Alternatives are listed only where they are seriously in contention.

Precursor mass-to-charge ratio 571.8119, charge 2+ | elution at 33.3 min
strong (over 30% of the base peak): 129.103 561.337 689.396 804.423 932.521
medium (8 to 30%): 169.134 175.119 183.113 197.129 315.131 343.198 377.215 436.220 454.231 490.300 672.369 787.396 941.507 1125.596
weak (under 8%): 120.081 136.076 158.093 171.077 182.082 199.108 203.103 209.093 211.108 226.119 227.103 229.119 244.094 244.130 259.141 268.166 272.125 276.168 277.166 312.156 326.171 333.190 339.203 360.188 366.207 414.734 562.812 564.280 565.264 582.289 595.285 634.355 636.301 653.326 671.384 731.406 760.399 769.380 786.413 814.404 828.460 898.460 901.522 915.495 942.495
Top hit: (-17.03)-QVKDQAITTR
Estimated probability: 0.99
Theoretical neutral mass: 1141.6091 Da; Error: +0.1 ppm; Explained intensity: 68%; Precursor neutral mass: 1141.609 Da
Assignments: 158.093 (y_1-NH3+), 175.119 (y_1+), 183.113 (a_2+), 203.103 (TT internal), 211.108 (b_2+), 244.094 (DQ internal), 244.130 (KD internal), 259.141 (y_2-NH3+), 276.168 (y_2+), 315.131 (DQA internal), 339.203 (b_3+), 343.198 (VKD internal), 360.188 (y_3-NH3+), 377.215 (y_3+), 436.220 (b_4-H2O+), 454.231 (b_4+), 490.300 (y_4+), 561.337 (y_5+), 562.812 (precursor-H2O++), 564.280 (b_5-H2O+), 565.264 (b_5-NH3+), 582.289 (b_5+), 636.301 (b_6-NH3+), 653.326 (b_6+), 671.384 (y_6-H2O+), 672.369 (y_6-NH3+), 689.396 (y_6+), 786.413 (y_7-H2O+), 787.396 (y_7-NH3+), 804.423 (y_7+), 915.495 (y_8-NH3+), 932.521 (y_8+)

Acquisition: Taxon: Homo sapiens. The sample: material: lung tumor tissue; clinical group: non-small cell lung carcinoma; extract: MHC class I immunoprecipitation (W6/32), eluted peptides. Proteolytic digestion was not part of the sample preparation. Source instrument: orbitrap.